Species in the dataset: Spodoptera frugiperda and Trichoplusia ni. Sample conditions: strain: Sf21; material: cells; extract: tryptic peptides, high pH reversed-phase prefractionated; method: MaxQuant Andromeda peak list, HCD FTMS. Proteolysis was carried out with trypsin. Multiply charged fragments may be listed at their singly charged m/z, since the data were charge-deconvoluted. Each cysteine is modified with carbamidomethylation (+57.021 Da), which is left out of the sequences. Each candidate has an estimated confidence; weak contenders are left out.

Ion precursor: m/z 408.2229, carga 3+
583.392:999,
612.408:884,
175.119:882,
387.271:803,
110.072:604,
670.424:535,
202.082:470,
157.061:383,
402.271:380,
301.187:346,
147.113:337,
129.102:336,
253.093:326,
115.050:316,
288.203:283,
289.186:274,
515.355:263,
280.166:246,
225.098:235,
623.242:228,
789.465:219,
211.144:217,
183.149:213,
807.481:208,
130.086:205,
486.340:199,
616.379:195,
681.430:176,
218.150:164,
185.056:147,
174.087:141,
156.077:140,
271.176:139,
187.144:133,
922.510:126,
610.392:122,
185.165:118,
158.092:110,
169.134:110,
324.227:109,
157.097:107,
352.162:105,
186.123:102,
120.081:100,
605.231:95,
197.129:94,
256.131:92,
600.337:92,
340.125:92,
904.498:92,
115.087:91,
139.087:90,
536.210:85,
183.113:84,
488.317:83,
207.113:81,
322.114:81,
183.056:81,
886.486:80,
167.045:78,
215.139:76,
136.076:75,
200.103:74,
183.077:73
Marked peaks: 175.119 [y1], 288.203 [y2], 387.271 [y3], 486.340 [y4], 583.392 [y5], 670.424 [y6], 807.481 [y7], 922.510 [y8], 202.082 [b2], 158.092 [y1-NH3], 271.176 [y2-NH3], 789.465 [y7-H2O], 904.498 [y8-H2O], 185.056 [b2-NH3], 536.210 [b5-NH3], 623.242 [b6-NH3], 174.087 [a2], 169.134 [internal PV-CO], 197.129 [internal PV], 225.098 [internal HS], 253.093 [internal DH], 322.114 [internal DHS-H2O], 340.125 [internal DHS], 352.162 [internal VDH], 110.072 [Imm-H]
Peptide matches:
* SNVDHSPVVIR (firm, 99%)
Mass error: +0.2 ppm; Intensity explained: 51%; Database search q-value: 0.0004; Organism: Spodoptera frugiperda; Measured neutral mass: 1221.647 Da; Stretches of unproven order: S1-N2